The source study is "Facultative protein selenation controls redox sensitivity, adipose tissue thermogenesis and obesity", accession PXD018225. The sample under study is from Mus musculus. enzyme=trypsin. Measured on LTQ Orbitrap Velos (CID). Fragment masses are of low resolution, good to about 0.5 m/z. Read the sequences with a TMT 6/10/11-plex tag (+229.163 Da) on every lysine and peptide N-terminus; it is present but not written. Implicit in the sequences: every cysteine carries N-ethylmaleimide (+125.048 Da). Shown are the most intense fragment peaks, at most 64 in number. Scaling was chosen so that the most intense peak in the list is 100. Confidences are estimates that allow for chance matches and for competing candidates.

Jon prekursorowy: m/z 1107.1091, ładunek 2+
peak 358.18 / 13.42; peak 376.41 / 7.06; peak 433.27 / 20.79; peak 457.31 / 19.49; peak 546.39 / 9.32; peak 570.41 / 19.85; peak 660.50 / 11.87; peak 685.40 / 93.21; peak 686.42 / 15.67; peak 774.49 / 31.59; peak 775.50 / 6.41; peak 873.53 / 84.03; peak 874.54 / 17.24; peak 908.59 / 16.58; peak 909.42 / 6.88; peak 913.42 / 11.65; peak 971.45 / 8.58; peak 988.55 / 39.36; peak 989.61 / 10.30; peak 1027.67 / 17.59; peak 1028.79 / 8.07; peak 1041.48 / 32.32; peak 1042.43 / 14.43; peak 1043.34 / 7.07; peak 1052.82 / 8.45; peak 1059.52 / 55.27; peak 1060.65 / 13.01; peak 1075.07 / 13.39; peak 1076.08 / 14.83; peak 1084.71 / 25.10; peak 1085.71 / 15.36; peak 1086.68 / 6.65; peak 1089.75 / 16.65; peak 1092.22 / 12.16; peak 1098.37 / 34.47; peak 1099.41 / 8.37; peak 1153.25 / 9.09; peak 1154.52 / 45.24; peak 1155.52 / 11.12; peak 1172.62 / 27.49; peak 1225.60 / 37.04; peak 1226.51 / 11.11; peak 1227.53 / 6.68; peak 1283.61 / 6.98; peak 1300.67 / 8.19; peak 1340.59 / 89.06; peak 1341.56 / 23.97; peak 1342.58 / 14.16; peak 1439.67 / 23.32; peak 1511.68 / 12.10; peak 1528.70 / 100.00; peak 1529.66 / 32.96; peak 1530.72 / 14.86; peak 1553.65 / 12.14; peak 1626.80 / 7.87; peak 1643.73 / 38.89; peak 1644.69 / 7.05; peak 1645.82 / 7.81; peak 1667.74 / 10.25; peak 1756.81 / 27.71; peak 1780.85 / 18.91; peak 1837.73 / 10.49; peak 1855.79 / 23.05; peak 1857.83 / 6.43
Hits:
#1 QVIDCQLADVNNLGK (very high)
Intensity explained: 82% | Cleavages seen: 14 of 14 | Taxon: Mus musculus | Measured neutral mass: 2212.204 Da
Fragment matches: 358.18 b1 | 376.41 y1 | 433.27 y2 | 457.31 b2 | 546.39 y3 | 570.41 b3 | 660.50 y4 | 685.40 b4 | 686.42 b4 13C | 774.49 y5 | 775.50 y5 13C | 873.53 y6 | 874.54 y6 13C | 913.42 b5 | 971.45 y7-NH3 | 988.55 y7 | 989.61 y7 13C | 1041.48 b6 | 1042.43 b6 13C | 1059.52 y8 | 1060.65 y8 13C | 1098.37 precursor-H2O^2+ | 1154.52 b7 | 1155.52 b7 13C | 1172.62 y9 | 1225.60 b8 | 1226.51 b8 13C | 1283.61 y10-NH3 | 1300.67 y10 | 1340.59 b9 | 1341.56 b9 13C | 1439.67 b10 | 1511.68 y11-NH3 | 1528.70 y11 | 1529.66 y11 13C | 1553.65 b11 | 1626.80 y12-NH3 | 1643.73 y12 | 1644.69 y12 13C | 1667.74 b12 | 1756.81 y13 | 1780.85 b13 | 1855.79 y14